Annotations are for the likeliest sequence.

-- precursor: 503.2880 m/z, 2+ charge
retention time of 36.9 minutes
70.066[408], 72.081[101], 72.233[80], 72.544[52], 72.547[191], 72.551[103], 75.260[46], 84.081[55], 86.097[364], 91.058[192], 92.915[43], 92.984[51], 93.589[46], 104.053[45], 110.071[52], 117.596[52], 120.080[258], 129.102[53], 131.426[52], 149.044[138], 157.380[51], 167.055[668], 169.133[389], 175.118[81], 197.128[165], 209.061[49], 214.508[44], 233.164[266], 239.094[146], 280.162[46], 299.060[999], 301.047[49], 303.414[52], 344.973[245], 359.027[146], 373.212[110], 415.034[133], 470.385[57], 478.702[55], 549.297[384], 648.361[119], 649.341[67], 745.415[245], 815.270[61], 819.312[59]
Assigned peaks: {"y_1 +R": 175.118, "y_5": 549.297, "y_6 +V": 648.361, "y_7 +P": 745.415, "y_7²⁺": 373.212, "a_2": 233.164, "imm. P": 70.066, "imm. V": 72.081, "imm. L/I": 86.097, "imm. F": 120.080}
Potential peptides: {"FIPVTVSSR": "confident, 98%"}
Modified residues: none
Monoisotopic mass: 1004.5655 Da
Explained intensity: 33%
Bonds covered: 4 of 8
Species: Nitrospira moscoviensis
Neutral mass: 1004.561 Da
Stretches of unproven order: F1-I2, T5-S8

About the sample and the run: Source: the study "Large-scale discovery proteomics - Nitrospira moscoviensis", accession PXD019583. This one is from Nitrospira moscoviensis. Recorded for this sample: run type: fraction series; strain: M-1; genome: NZ_CP011801.1; material: cells; medium: NOB mineral salts medium with nitrite; setting: membrane bioreactor, steady state; extract: soluble protein fraction, high pH reversed-phase fractionated; fraction: high pH fraction 7. Digested with trypsin. MS used: Q Exactive.